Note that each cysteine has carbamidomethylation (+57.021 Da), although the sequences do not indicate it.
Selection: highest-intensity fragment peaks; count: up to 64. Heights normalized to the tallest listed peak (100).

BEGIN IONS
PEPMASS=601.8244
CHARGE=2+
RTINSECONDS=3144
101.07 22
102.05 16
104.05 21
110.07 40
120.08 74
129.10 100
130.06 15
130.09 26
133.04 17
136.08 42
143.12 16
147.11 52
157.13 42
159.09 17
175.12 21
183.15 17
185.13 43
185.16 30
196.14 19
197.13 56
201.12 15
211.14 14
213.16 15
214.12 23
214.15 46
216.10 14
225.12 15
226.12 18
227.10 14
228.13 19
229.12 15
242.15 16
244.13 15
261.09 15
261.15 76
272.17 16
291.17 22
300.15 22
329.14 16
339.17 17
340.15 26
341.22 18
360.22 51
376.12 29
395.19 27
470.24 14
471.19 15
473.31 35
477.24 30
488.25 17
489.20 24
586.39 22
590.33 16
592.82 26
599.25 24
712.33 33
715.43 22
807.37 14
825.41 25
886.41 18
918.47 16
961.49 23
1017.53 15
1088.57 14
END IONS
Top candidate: QLDMEIIVNK
Confidence in the match: 0.99
Modifications: none
Theoretical neutral mass: 1201.6377 Da
Error: -2.8 ppm
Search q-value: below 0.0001
Precursor neutral mass: 1201.634 Da
Order taken from the database: Q1-L2, D3-M4
Assigned peaks: 101.07 (a1) | 102.05 (imm(E)) | 104.05 (imm(M)) | 129.10 (y1-18) | 130.09 (y1-17) | 147.11 (y1) | 214.15 (a2) | 225.12 (b2-17) | 242.15 (b2) | 244.13 (y2-17) | 261.15 (y2) | 339.17 (b3-18) | 340.15 (b3-17) | 360.22 (y3) | 376.12 (internal-DME) | 471.19 (b4-17) | 473.31 (y4) | 489.20 (internal-LDME) | 586.39 (y5) | 592.82 (precursor-18^2) | 599.25 (b5-18) | 712.33 (b6-18) | 715.43 (y6) | 825.41 (b7-18) | 961.49 (y8)

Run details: Sample: Actinia fragacea. Experimental condition: material: nematocysts; extract: SDT buffer protein extract, trypsin digest. Proteins were subjected to digestion with trypsin. The experiment used Q Exactive HF as its mass spectrometer.